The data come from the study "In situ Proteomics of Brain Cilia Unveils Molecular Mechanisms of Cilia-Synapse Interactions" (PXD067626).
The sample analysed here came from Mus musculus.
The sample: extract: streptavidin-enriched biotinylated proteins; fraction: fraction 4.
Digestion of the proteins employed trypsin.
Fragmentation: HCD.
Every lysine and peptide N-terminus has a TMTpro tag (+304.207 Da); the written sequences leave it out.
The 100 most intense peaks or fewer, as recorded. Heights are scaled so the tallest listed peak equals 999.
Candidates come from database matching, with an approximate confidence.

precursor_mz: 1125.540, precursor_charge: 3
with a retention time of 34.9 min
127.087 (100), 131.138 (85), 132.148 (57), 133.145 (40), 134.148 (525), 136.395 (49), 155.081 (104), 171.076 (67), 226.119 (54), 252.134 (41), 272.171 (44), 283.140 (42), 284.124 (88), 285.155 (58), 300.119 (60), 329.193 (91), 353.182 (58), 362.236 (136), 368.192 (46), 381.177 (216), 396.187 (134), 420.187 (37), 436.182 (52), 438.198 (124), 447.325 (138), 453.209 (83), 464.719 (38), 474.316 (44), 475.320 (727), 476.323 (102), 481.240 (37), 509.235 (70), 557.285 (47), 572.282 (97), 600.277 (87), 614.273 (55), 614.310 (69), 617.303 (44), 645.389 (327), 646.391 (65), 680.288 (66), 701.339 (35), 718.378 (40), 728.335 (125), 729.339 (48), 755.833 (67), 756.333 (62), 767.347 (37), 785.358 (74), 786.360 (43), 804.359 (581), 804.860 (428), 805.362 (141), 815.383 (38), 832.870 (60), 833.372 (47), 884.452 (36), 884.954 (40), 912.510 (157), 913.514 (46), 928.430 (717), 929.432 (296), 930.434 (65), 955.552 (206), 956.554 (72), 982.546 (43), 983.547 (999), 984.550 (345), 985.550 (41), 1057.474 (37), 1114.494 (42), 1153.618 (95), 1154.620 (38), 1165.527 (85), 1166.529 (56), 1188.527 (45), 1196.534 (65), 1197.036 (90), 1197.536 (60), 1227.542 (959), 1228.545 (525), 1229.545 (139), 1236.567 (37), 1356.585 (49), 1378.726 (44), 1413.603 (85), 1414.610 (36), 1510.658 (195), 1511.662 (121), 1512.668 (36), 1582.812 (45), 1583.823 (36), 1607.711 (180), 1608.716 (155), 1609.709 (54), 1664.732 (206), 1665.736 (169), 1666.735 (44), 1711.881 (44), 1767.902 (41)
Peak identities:
  272.171 y2
  329.193 y3
  557.285 y5
  614.310 y6
  701.339 y7
  815.383 y9
  928.430 y10
  464.719 y10^2
  1057.474 y11
  1114.494 y12
  1227.542 y13
  614.273 y13^2
  1356.585 y14
  1413.603 y15
  1510.658 y16
  755.833 y16^2
  1607.711 y17
  804.359 y17^2
  1664.732 y18
  832.870 y18^2
  1196.534 y25^2
  362.236 b1
  475.320 b2
  645.389 b4
  912.510 b7
  983.547 b8
  1153.618 b10
  1378.726 b12
  1582.812 b14
  1767.902 b16
  447.325 a2
  955.552 a8
  127.087 internal-GP-CO
  155.081 internal-GP
  171.076 internal-P[Oxidation]G
  226.119 internal-PQ
  252.134 internal-GPP
  283.140 internal-GPQ
  284.124 internal-PGE
  300.119 internal-GEP[Oxidation]
  381.177 internal-P[Oxidation]GPP[Oxidation]
  396.187 internal-P[Oxidation]GPQ
  438.198 internal-P[Oxidation]GPP[Oxidation]G
  453.209 internal-P[Oxidation]GPQG
  509.235 internal-P[Oxidation]GPP[Oxidation]GA
  600.277 internal-P[Oxidation]GPQGF
  131.138 tag reporter
  132.148 tag reporter
  133.145 tag reporter
  134.148 tag reporter
  476.323 b2+i
  646.391 b4+i
  756.333 y16^2+i
  804.860 y17^2+i
  805.362 y17^2+2i
  833.372 y18^2+i
  913.514 b7+i
  929.432 y10+i
  930.434 y10+2i
  956.554 a8+i
  984.550 b8+i
  985.550 b8+2i
  1154.620 b10+i
  1197.036 y25^2+i
  1197.536 y25^2+2i
  1228.545 y13+i
  1229.545 y13+2i
  1414.610 y15+i
  1511.662 y16+i
  1512.668 y16+2i
  1583.823 b14+i
  1608.716 y17+i
  1609.709 y17+2i
  1665.736 y18+i
  1666.735 y18+2i
Proposed peptides:
* GLP[Oxidation]GPP[Oxidation]GAP[Oxidation]GPQGFQGPPGEP[Oxidation]GEP[Oxidation]GGSGPMGPR, more likely than not, 75%